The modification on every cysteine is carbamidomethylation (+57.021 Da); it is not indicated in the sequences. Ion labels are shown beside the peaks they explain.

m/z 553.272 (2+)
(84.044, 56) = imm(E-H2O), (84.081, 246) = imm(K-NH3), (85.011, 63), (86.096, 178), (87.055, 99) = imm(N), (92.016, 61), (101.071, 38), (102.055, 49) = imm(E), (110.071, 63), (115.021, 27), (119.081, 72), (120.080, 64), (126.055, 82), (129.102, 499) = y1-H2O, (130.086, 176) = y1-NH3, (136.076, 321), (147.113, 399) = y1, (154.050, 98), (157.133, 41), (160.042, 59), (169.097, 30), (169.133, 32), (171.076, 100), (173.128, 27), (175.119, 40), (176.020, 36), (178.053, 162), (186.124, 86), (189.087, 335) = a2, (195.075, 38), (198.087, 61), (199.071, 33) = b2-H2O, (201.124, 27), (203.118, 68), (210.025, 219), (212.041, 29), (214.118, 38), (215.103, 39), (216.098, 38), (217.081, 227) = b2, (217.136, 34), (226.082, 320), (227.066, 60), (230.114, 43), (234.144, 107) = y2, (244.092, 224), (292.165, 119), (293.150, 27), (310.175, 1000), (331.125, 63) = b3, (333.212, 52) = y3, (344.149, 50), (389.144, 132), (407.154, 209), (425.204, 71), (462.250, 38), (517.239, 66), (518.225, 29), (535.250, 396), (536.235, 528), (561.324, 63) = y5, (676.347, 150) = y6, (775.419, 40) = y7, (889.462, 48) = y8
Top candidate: SENVDVEVSK
Chance of being right: 99%
Alternative assignments: none close
Modifications: none | Elemental formula: C45H76N12O20 | Monoisotopic mass: 1104.5299 Da | Share of listed intensity explained: 32% | Bonds covered: 7 of 9 | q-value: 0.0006 | Source protein: Acrosomal protein KIAA1210 (Kiaa1210, E9Q0C6) | Protein positions: 577-586 | Protein's organism: Mus musculus

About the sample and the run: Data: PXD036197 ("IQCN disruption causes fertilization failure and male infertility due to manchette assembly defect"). The specimen is from Mus musculus. The sample: strain: C57BL/6J; material: testis; time: 8 weeks of age; extract: calmodulin immunoprecipitation eluate. Digestion of the proteins employed trypsin. These spectra were measured on Q Exactive HF. These are deconvoluted peaks, so an ion of higher charge, the precursor included, can appear at its 1+ m/z.